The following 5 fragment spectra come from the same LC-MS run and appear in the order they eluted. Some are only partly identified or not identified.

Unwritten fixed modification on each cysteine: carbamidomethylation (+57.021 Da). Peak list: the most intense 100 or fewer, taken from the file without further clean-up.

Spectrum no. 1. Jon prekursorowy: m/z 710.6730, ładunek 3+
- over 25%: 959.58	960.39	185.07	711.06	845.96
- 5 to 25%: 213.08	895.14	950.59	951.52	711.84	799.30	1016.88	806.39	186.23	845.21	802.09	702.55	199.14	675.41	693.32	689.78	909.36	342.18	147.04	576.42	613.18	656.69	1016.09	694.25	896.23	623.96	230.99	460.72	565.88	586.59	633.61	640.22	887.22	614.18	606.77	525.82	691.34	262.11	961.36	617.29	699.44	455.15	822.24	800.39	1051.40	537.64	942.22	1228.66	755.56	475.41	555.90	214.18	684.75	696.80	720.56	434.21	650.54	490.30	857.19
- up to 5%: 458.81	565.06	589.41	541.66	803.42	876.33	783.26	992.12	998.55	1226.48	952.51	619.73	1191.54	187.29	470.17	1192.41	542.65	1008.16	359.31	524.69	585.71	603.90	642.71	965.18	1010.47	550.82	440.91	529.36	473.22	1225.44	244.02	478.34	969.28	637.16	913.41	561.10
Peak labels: 147.04 is y1+, 262.11 is y2+, 434.21 is y4+, 693.32 is y6+, 909.36 is y8+, 1010.47 is y9+, 802.09 is y14++, 845.21 is y15++, 895.14 is y16++, 959.58 is y17++, 1016.09 is y18++, 213.08 is b2+, 342.18 is b3+, 691.34 is b6+, 950.59 is y17-H2O++, 185.07 is a2+
Proposed sequence: VIEVSYRN[Deamidated]GTTSEQMTADK [high]

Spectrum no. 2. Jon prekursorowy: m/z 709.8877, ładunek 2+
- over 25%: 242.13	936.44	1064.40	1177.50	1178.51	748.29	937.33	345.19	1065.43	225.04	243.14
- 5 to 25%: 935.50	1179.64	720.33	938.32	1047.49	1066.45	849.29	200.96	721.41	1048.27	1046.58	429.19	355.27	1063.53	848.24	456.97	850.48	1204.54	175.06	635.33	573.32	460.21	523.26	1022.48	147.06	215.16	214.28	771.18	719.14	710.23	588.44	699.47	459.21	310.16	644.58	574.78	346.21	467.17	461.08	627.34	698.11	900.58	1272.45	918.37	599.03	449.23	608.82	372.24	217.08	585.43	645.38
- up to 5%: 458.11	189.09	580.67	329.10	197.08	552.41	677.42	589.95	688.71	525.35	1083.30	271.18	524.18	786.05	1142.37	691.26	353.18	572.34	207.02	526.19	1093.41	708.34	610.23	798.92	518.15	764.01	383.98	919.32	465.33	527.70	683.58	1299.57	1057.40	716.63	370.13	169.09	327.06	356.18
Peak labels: 175.06 is y1+, 345.19 is y3+, 460.21 is y4+, 573.32 is y5+, 720.33 is y6+, 849.29 is y7+, 936.44 is y8+, 1064.40 is y9+, 1177.50 is y10+, 242.13 is b2+, 355.27 is b3+, 699.47 is b6+, 271.18 is y2-NH3+, 918.37 is y8-H2O+, 1047.49 is y9-NH3+, 225.04 is b2-NH3+, 465.33 is b4-H2O+, 1057.40 is b9-NH3+, 214.28 is a2+, 1046.58 is a9+ or y9-H2O+, 356.18 is b3+ 13C, 937.33 is y8+ 13C, 1065.43 is y9+ 13C, 1178.51 is y10+ 13C
Proposed sequence: LQIQSEFIN[Deamidated]GLR [very high]

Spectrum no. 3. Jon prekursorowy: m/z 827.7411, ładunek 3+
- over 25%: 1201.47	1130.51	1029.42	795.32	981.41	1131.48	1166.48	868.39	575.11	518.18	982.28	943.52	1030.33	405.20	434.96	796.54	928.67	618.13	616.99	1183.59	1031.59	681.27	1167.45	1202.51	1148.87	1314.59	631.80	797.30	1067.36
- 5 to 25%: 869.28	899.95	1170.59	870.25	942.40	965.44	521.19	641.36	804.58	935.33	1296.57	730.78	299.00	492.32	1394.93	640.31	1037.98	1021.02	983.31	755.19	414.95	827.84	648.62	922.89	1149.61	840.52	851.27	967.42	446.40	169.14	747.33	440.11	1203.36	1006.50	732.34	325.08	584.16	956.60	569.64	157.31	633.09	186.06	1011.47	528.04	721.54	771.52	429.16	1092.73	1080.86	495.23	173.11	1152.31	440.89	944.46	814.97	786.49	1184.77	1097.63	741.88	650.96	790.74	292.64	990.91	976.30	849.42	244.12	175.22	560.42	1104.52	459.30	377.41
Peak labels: 405.20 is y3+, 518.18 is y4+, 681.27 is y5+, 795.32 is y6+, 942.40 is y7+, 1029.42 is y8+, 1130.51 is y9+, 1201.47 is y10+, 1314.59 is y11+, 928.67 is y16++, 173.11 is b2+, 868.39 is b8+, 434.96 is b8++, 981.41 is b9+, 1166.48 is b11+, 584.16 is b11++, 640.31 is b12++, 851.27 is b8-NH3+, 869.28 is b8+ 13C, 982.28 is b9+ 13C, 1030.33 is y8+ 13C, 1131.48 is y9+ 13C, 1167.45 is b11+ 13C, 1202.51 is y10+ 13C
Proposed sequence: ATIHSNDEIGQLATSFNYLTER with an M+1 precursor [very high]

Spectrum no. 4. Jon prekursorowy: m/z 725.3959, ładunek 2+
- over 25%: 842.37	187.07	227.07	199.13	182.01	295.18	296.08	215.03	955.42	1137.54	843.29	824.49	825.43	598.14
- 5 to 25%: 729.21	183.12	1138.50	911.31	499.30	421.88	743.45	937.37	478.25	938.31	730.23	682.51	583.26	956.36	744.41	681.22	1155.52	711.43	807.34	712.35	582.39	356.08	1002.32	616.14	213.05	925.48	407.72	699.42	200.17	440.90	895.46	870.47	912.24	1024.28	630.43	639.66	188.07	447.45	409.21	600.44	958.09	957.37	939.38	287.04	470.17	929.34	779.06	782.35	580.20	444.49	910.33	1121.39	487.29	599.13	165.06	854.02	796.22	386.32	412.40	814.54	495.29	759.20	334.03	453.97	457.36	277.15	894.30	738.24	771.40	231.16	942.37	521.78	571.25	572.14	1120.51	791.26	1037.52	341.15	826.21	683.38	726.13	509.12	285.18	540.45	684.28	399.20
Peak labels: 182.01 is y1+, 295.18 is y2+, 495.29 is y4+, 227.07 is b2+, 356.08 is b3+, 457.36 is b4+, 743.45 is b7+, 842.37 is b8+, 955.42 is b9+, 1155.52 is b11+, 277.15 is y2-H2O+, 937.37 is b9-H2O+, 1037.52 is b10-NH3+, 1137.54 is b11-H2O+, 199.13 is a2+, 843.29 is b8+ 13C, 956.36 is b9+ 13C, 1138.50 is b11-H2O+ 13C
Proposed sequence: ILETN[Deamidated]GNVLVTIY [moderate]; ILETNGN[Deamidated]VLVTIY [very low]
Too few site-determining ions to place the modification firmly.

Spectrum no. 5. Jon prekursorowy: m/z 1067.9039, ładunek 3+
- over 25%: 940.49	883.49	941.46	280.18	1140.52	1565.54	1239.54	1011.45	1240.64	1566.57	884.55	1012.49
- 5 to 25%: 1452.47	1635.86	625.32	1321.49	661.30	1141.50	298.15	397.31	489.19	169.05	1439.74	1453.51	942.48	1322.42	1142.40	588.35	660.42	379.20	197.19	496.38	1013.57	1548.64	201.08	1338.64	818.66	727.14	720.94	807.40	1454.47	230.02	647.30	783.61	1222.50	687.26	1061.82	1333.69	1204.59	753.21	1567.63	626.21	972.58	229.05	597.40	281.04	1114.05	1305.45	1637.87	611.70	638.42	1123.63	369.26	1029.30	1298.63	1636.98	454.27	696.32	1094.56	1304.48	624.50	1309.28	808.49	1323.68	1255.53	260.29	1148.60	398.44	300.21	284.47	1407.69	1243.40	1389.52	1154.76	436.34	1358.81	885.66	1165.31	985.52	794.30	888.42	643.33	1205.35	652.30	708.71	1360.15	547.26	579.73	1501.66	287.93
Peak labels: 489.19 is y4+, 588.35 is y5+, 687.26 is y6+, 883.49 is y8+, 940.49 is y9+, 1011.45 is y10+, 1140.52 is y11+, 1239.54 is y12+, 1338.64 is y13+, 1439.74 is y14+, 1635.86 is y16+, 818.66 is y16++, 547.26 is b5+, 807.40 is b7+, 1165.31 is b10+, 1222.50 is b11+, 1321.49 is b12+, 1452.47 is b13+, 1565.54 is b14+, 1304.48 is b12-NH3+, 1548.64 is b14-NH3+, 1061.82 is p-H2O+++, 808.49 is b7+ 13C, 884.55 is y8+ 13C, 941.46 is y9+ 13C, 1012.49 is y10+ 13C, 1141.50 is y11+ 13C, 1240.64 is y12+ 13C, 1322.42 is b12+ 13C, 1453.51 is b13+ 13C, 1566.57 is b14+ 13C, 1636.98 is y16+ 13C
Proposed sequence: IGM[Oxidation]TQIFDENGVMIPVTVVEAGPVVVTQIK with an M+1 precursor [very high]

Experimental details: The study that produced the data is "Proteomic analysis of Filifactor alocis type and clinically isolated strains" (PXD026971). The sample under study is from Filifactor alocis. Experimental condition: material: cells; medium: fastidious anaerobe agar; time: 3 days; extract: tryptic digest (PreOmics iST). The peptides result from digestion with trypsin. Mass spectrometer: Orbitrap Fusion. Fragmentation method: HCD. Expect fragment mass errors of up to 0.5 m/z.